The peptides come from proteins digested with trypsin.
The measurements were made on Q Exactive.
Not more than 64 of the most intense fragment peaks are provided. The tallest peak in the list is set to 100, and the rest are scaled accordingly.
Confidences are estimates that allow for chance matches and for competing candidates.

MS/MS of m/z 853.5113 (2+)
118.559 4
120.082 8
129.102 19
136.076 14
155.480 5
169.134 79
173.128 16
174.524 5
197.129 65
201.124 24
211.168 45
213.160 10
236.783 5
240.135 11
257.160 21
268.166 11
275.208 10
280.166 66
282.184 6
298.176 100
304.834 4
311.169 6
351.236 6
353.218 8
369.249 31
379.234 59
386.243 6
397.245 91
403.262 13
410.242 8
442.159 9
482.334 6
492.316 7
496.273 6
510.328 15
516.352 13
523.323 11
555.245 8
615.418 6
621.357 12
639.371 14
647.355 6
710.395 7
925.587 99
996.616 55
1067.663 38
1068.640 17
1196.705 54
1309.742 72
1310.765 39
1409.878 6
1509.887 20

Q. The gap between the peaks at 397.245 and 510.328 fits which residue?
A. The spacing of 113.083 matches leucine or isoleucine (L/I), whose residue mass is 113.084.

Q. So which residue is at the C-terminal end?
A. The residue is lysine (K).

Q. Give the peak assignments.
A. y2+ 275.208; y3+ 403.262; y4+ 516.352; y5+ 615.418; y8+ 925.587; y9+ 996.616; y10+ 1067.663; y11+ 1196.705; y14+ 1509.887; b2+ 197.129; b3+ 298.176; b4+ 397.245; b5+ 510.328; b6+ 639.371; b7+ 710.395; y1-H2O+ 129.102; y3-NH3+ 386.243; b3-H2O+ 280.166; b4-H2O+ 379.234; b5-H2O+ 492.316; b6-H2O+ 621.357; a2+ 169.134; a4+ 369.249; a5+ 482.334; VT-CO internal 173.128; VT internal 201.124; VI internal 213.160; AAP internal 240.135; QK internal 257.160; PNV internal 311.169; PNVV internal 410.242; PNVVL internal 523.323

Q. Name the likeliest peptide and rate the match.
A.
- PVTVIEAAPNVVLQKK - 0.99

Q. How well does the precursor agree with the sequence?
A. Calculated m/z: 853.5142; error: -3.4 ppm.

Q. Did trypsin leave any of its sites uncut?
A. Missed after K15; count 1.

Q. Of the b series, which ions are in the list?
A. b2, b3, b4, b5, b6 and b7.

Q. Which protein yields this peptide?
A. Large ribosomal subunit protein uL3 (rplC, P42920), residues 24 to 39.